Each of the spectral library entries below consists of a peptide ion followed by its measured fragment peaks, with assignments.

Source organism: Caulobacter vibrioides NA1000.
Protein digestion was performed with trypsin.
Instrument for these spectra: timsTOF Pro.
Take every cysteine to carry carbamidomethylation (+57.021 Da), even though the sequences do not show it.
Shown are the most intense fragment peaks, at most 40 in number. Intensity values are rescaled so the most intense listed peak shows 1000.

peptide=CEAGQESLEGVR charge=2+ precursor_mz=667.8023
200.071(36);262.085(236) [a2];272.072(38) [b2-H2O]
290.080(529) [b2];329.430(34);331.208(192) [y3]
356.089(51);361.116(421) [b3];418.144(135) [b4]
435.167(72);451.223(27);460.252(163) [y4]
518.744(29);528.186(45) [b5-H2O];529.166(31) [b5-NH3]
546.198(130) [b5];548.210(32);549.195(28)
573.337(137) [y5];575.688(28);657.231(30) [b6-H2O]
660.367(362) [y6];669.571(33);675.230(85)
675.240(83) [b6];727.245(38);745.257(29)
771.394(27) [y7-H2O];789.409(530) [y7];901.450(29)
917.465(141) [y8];974.488(426) [y9];995.526(88)
1028.509(57) [y10-NH3];1045.525(460) [y10];1045.535(295)
1174.560(33) [y11];1175.558(45) [y11 isotope];1316.578(418)
1334.605(1000) [p]
Confidence in the match: 0.99

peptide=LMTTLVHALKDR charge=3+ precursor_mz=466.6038
209.104(236);227.101(308);251.121(316)
277.172(350);298.172(198);305.180(181)
337.186(291);359.159(240);359.174(181)
364.149(181);370.214(987) [y6^2+];374.138(190)
391.196(215);405.176(215);422.262(224)
477.289(401);490.252(224);498.240(325)
517.817(236) [y9-H2O^2+];526.815(203) [y9^2+];527.316(266) [y9^2+ isotope]
531.329(253) [y4];537.801(232);542.328(257)
577.341(363) [y10^2+];584.793(253);602.369(350) [y5]
612.311(186);617.274(426);626.356(194)
642.855(418) [y11^2+];684.354(245);688.325(266)
709.351(1000);722.402(262) [y6-NH3];739.424(401) [y6]
801.374(198);840.389(869);879.527(262)
923.462(228)
Confidence in the match: 0.99

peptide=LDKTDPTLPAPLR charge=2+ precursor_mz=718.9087
197.126(39);254.113(36);327.168(44)
347.191(48);385.254(34) [y3];396.223(39)
414.235(37);458.263(144) [b4];491.221(90)
503.284(90);509.253(67);509.272(39)
527.259(48);527.279(36);537.231(197)
537.248(71);538.260(46);553.342(345) [y5]
555.279(115) [b5-H2O];573.286(364) [b5];598.771(36)
604.853(199) [y11^2+];606.849(46);618.306(52)
666.431(113) [y6];711.320(49);767.485(34) [y7]
864.527(683) [y8];884.469(105) [b8];901.439(223)
979.547(135) [y9];1016.465(46);1080.609(165) [y10]
1093.486(33);1209.699(79);1213.528(38)
1323.727(155) [y12];1418.805(103);1436.672(917)
1436.809(1000) [p]
Confidence in the match: 0.99

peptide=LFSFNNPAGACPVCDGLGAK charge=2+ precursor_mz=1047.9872
275.169(13) [y3];445.278(15) [y5];558.246(14)
560.305(31) [y6];591.286(21) [b5-H2O];609.301(42) [b5]
678.322(22);687.319(16);689.291(14)
689.305(13);695.348(14) [a6];706.326(36) [b6-NH3]
720.336(49) [y7];723.343(82) [b6];744.855(12)
873.407(46);891.442(52) [b8];916.454(112) [y9]
931.434(12) [b9-NH3];949.469(18);1019.495(44) [b10]
1031.504(12);1050.505(21);1058.456(23)
1058.499(14);1065.023(14);1076.485(80) [y10]
1179.531(29) [b11];1204.543(34) [y12];1372.635(21) [y14]
1372.640(46);1375.633(17) [b13];1486.681(21) [y15]
1834.815(56) [y18];2064.893(12);2076.957(120)
2080.944(22);2092.041(74);2094.973(1000) [p]
2099.896(30)
Confidence in the match: 0.99